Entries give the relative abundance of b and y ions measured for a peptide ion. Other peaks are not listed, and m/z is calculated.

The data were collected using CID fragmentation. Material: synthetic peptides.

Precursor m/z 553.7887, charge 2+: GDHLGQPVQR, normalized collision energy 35
175.119 4 y1
303.178 3 y2
310.115 33 b3
402.246 1 y3
423.199 32 b4
467.764 61 y8^2
480.220 10 b5
499.299 57 y4
525.278 2 y9^2
608.279 35 b6
627.357 12 y5
684.379 100 y6
797.463 26 y7
804.400 3 b8
932.458 5 b9

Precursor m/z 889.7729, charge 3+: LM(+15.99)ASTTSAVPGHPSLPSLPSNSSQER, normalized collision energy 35
261.127 2 b2
332.164 5 b3
404.183 1 y7^2
419.196 3 b4
432.220 1 y3
452.710 2 y8^2
519.252 3 y4
520.244 2 b5
585.285 4 b12^2
601.294 6 y11^2
606.284 2 y5
621.291 4 b6
633.811 2 b13^2
657.836 4 y12^2
677.327 3 b14^2
701.352 3 y13^2
708.323 4 b7
720.327 3 y6
733.869 5 b15^2
749.878 15 y14^2
779.360 6 b8
782.395 3 b16^2
807.359 7 y7
818.408 6 y15^2
825.911 13 b17^2
846.919 10 y16^2
878.429 44 b9
882.453 2 b18^2
895.445 10 y17^2
904.412 30 y8
930.980 2 b19^2
944.979 80 y18^2
974.496 1 b20^2
980.498 33 y19^2
1017.496 4 y9
1024.014 48 y20^2
1031.517 2 b21^2
1032.503 3 b11
1075.033 39 b22^2
1104.528 3 y10
1118.549 1 b23^2
1125.062 31 y22^2
1168.578 31 y23^2
1169.562 10 b12
1201.581 41 y11
1204.096 100 y24^2
1247.100 3 b25^2
1277.614 2 y25^2
1314.665 4 y12
1401.697 3 y13
1466.731 3 b15
1498.750 11 y14

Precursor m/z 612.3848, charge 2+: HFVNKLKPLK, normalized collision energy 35
260.197 4 y2
285.135 68 b2
357.250 55 y3
370.216 2 b6^2
384.203 11 b3
420.787 4 y7^2
434.264 5 b7^2
470.321 4 y8^2
482.790 7 b8^2
485.345 20 y4
498.246 11 b4
539.332 39 b9^2
543.855 62 y9^2
598.429 14 y5
626.341 16 b5
726.524 9 y6
739.425 25 b6
840.567 29 y7
867.520 61 b7
939.635 100 y8
964.573 4 b8
1077.657 14 b9
1086.703 23 y9

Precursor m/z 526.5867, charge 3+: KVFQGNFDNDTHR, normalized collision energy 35
175.119 4 y1
207.116 4 y3^2
228.171 3 b2
264.630 3 y4^2
312.178 10 y2
321.651 19 y5^2
375.239 5 b3
379.165 7 y6^2
411.219 3 b7^2
413.226 20 y3
452.699 10 y7^2
468.732 3 b8^2
503.298 7 b4
509.720 12 y8^2
538.231 15 y9^2
560.319 2 b5
583.267 2 b10^2
602.260 7 y10^2
633.791 2 b11^2
642.295 23 y5
674.362 10 b6
675.795 78 y11^2
702.321 6 b12^2
725.329 100 y12^2
757.322 15 y6
821.430 4 b7
904.391 4 y7
936.457 11 b8
1075.455 3 y9
1165.527 1 b10

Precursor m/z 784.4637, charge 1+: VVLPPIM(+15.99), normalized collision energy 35
279.137 3 y2
312.228 4 b3
376.190 100 y3
409.281 12 b4
473.243 14 y4
506.334 5 b5
586.327 3 y5
619.418 24 b6
685.395 1 y6

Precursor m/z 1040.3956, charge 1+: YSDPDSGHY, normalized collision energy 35
319.140 4 y2
376.162 2 y3
463.194 18 y4
578.221 2 y5
665.241 1 b6
675.273 100 y6
722.263 3 b7
790.300 9 y7
859.322 45 b8
877.332 7 y8

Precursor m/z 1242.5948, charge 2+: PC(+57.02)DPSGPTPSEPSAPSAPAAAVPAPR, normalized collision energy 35
373.118 2 b3
440.262 21 y4
539.330 7 y5
557.202 4 b5
588.330 2 y13^2
610.367 9 y6
614.224 4 b6
681.404 5 y7
752.441 3 y8
812.324 21 b8
836.936 3 y18^2
849.494 31 y9
887.460 2 y19^2
909.377 3 b9
920.531 5 y10
935.987 2 y20^2
964.497 9 y21^2
996.409 5 b10
1007.563 4 y11
1008.013 6 y22^2
1056.540 100 y23^2
1104.616 66 y12
1114.053 10 y24^2
1125.452 37 b11
1175.653 6 y13
1194.068 5 y25^2
1222.505 1 b12
1262.685 3 y14
1309.536 4 b13
1359.738 87 y15
1380.574 23 b14
1477.626 2 b15
1488.781 9 y16
1564.658 3 b16
1575.812 2 y17
1635.696 10 b17
1672.865 43 y18
1803.785 2 b19
1870.966 6 y20
1874.823 3 b20
1927.987 6 y21
1945.860 3 b21